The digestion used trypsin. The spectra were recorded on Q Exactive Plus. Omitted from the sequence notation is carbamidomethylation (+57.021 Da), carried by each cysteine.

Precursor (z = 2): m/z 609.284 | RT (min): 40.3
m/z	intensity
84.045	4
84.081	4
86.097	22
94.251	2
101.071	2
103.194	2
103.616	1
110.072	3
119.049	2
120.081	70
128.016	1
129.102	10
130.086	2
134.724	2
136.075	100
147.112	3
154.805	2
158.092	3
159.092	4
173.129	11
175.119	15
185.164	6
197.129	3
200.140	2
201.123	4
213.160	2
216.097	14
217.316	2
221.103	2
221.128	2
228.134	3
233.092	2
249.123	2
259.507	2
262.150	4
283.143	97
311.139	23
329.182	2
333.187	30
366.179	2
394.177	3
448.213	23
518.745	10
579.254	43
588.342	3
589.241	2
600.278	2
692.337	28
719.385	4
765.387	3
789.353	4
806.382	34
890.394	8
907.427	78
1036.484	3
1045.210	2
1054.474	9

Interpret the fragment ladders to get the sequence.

Precursor m/z 609.284 at 2+ works out to 1216.553 Da neutral mass.

y ladder, starting at 19.018 for water plus a proton, read from the C-terminus:
y1 175.119: +156.101 = R
y2 262.150: +87.031 = S
y3 333.187: +71.037 = A
y4 448.213: +115.026 = D
y5 579.254: +131.041 = M
y6 692.337: +113.083 = L/I
y7 806.382: +114.045 = N
y8 907.427: +101.045 = T
Taking the last y ion from MH+ leaves 310.13 = a gap consistent with F + Y

That gives <310.13>TNLMDASR; these steps do not settle the rest. L stands for leucine or isoleucine, which have the same mass.

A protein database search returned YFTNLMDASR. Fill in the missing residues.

310.13 Da is YF, whose residues add up to 310.132.
The whole peptide comes to 1216.555 Da, against 1216.553 measured.

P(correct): 0.99
Fragment annotation: L/I immonium (86.097); F immonium (120.081); Y immonium (136.075); y1-17 (158.092); y1 (175.119); NL-28 internal (200.140); TN internal (216.097); FT-28 internal (221.128); NL internal (228.134); FT internal (249.123); y2 (262.150); a2 (283.143); b2 (311.139); TNL internal (329.182); y3 (333.187); b3-18 (394.177); y4 (448.213); y9-18(2+) (518.745); y5 (579.254); parent-18(2+) (600.278); y6 (692.337); y7-17 (789.353); y7 (806.382); y8-17 (890.394); y8 (907.427); y9-18 (1036.484)